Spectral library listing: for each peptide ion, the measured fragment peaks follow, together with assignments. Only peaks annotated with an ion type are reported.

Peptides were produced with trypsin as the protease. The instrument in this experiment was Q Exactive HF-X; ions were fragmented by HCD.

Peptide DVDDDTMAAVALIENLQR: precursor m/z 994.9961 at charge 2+
- (956.56;9999) "y8"
- (885.52;5053) "y7"
- (1055.63;5039) "y9"
- (1126.67;4958) "y10"
- (1197.71;4397) "y11"
- (659.36;3962) "y5"
- (772.44;3581) "y6"
- (530.31;2152) "y4"
- (187.11;2068) "a2"
- (661.24;2054) "b6"
- (1328.74;1626) "y12"
- (863.32;1583) "b8"
- (934.35;1439) "b9"
- (303.18;1438) "y2"
- (175.12;1415) "y1"
- (215.10;1357) "b2"
- (774.27;1118) "b7-H2O"
- (447.14;1049) "DDDT internal"
- (792.28;1020) "b7"
- (560.19;963) "b5"
- (845.31;953) "b8-H2O"
- (916.34;891) "b9-H2O"
- (445.15;805) "b4"
- (643.23;746) "b6-H2O"
- (416.26;726) "y3"
- (346.09;612) "DDD internal"
- (330.13;593) "b3"
Confidence: 99%

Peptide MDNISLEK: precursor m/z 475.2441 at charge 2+
- (147.11;9999) "y1"
- (129.10;7448) "y1-H2O"
- (104.05;6895) "immonium M"
- (258.15;6004) "y2-H2O"
- (818.44;4365) "y7"
- (130.09;3950) "y1-NH3"
- (276.16;3642) "y2"
- (703.41;2948) "y6"
- (247.08;2656) "b2"
- (219.08;1776) "a2"
- (102.06;1365) "immonium E"
- (389.25;1266) "y3"
- (361.12;1218) "b3"
- (589.37;1140) "y5"
Confidence: 99%

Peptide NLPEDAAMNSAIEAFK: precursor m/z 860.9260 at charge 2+
- (200.14;9999) "a2"
- (747.86;7782) "y14 2+ M+1"
- (747.36;7548) "y14 2+"
- (342.13;5034) "PED internal"
- (227.11;3545) "PE internal"
- (1010.51;3530) "y9"
- (1494.72;3308) "y14 M+1"
- (1081.55;3069) "y10"
- (1493.71;2951) "y14"
- (879.47;2737) "y8"
- (1267.61;2580) "y12"
- (413.17;2425) "PEDA internal"
- (199.11;2043) "PE-CO internal"
- (228.14;2041) "b2"
- (484.21;1938) "PEDAA internal"
- (494.27;1741) "y4"
- (1152.58;1720) "y11"
- (365.22;1473) "y3"
- (294.19;1443) "y2"
- (765.42;1407) "y7"
- (147.11;1289) "y1"
- (738.85;1064) "y14-NH3 2+"
- (1396.66;1008) "y13"
- (738.36;908) "y14-H2O 2+"
- (615.25;840) "PEDAAM internal"
- (325.19;799) "b3"
- (607.36;756) "y5"
- (120.08;738) "immonium F"
- (678.39;718) "y6"
- (129.10;628) "y1-H2O"
- (130.09;361) "y1-NH3"
- (640.30;334) "b6"
- (711.34;301) "b7"
- (276.17;274) "y2-H2O"
- (1476.68;240) "y14-NH3"
- (258.11;239) "DAA internal"
- (612.31;232) "a6"
Confidence: 99%

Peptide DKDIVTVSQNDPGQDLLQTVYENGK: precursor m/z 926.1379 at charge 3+
- (610.29;9999) "y5"
- (810.41;8217) "y7"
- (938.47;7323) "y8"
- (781.41;7172) "y14 2+"
- (771.43;6269) "b7"
- (571.32;5961) "b5"
- (1051.56;5917) "y9"
- (398.17;4689) "DPGQ internal"
- (1215.60;4677) "b11"
- (709.36;4228) "y6"
- (318.18;4199) "y3"
- (445.17;4040) "SQND internal"
- (447.23;3679) "y4"
- (1279.67;3596) "y11"
- (921.45;3471) "y8-NH3"
- (753.42;3359) "b7-H2O"
- (472.25;2776) "b4"
- (1561.81;2413) "y14"
- (216.10;2381) "SQ internal"
- (136.08;2313) "immonium Y"
- (359.16;2284) "b3"
- (672.37;2252) "b6"
- (201.13;2108) "VT internal"
- (283.14;2081) "PGQ internal"
- (204.14;1932) "y2"
- (920.46;1817) "p-NH3 3+"
- (543.32;1810) "a5"
- (772.90;1644) "y14-NH3 2+"
- (654.36;1637) "b6-H2O"
- (129.10;1521) "y1-H2O"
- (173.13;1232) "VT-CO internal"
- (593.27;1166) "y5-NH3"
- (429.21;1147) "y4-H2O"
- (511.25;1078) "PGQDL internal"
- (147.11;1011) "y1"
- (858.47;942) "b8"
- (743.44;926) "a7"
- (1464.76;906) "y13"
- (1100.57;865) "b10"
- (101.07;831) "immonium Q"
- (1198.57;817) "b11-NH3"
- (226.12;810) "b2-H2O"
Confidence: 99%